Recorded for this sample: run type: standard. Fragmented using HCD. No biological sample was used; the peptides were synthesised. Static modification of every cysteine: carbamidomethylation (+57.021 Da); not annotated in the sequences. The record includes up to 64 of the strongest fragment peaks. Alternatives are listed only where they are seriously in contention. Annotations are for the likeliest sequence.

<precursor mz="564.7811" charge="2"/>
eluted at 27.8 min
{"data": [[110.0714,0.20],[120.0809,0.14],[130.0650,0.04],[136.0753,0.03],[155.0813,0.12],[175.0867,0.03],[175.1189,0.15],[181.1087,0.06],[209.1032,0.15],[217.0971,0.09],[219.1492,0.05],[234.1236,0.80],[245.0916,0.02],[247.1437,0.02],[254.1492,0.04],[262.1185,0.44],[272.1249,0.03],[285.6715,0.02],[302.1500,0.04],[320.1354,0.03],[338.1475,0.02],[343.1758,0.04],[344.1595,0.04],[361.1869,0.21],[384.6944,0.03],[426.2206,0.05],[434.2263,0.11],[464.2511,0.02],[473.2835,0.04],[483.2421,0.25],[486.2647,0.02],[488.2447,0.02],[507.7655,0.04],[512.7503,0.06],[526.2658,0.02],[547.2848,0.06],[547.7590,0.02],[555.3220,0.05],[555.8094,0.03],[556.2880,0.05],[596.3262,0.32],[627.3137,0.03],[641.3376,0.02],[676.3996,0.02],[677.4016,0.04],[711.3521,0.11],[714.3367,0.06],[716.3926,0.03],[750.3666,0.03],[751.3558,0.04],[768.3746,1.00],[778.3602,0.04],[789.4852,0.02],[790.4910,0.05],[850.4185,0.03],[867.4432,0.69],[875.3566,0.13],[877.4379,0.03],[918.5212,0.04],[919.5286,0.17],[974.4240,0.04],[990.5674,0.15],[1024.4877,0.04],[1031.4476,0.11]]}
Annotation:
175.1189	y1 +R
426.2206	y4 +GGH
483.2421	y5 +G
596.3262	y6 +L
711.3521	y7 +D
768.3746	y8 +G
384.6944	y8 2+
867.4432	y9 +V
434.2263	y9 2+
262.1185	b2 +NF
361.1869	b3 +V
750.3666	y8-H2O
850.4185	y9-NH3
245.0916	b2-NH3
343.1758	b3-H2O
344.1595	b3-NH3
234.1236	a2
219.1492	int. FV-CO
247.1437	int. FV
272.1249	int. VGD
110.0714	imm. H
120.0809	imm. F
Likeliest peptide: NFVGDLGGGHR
Probability: 99%
Next best: none found
Modifications: none; Elemental formula: C48H73N17O15; Calculated monoisotopic mass: 1127.5472 Da; Intensity explained: 69%; Order not shown by the fragments: N1-F2, G8-H10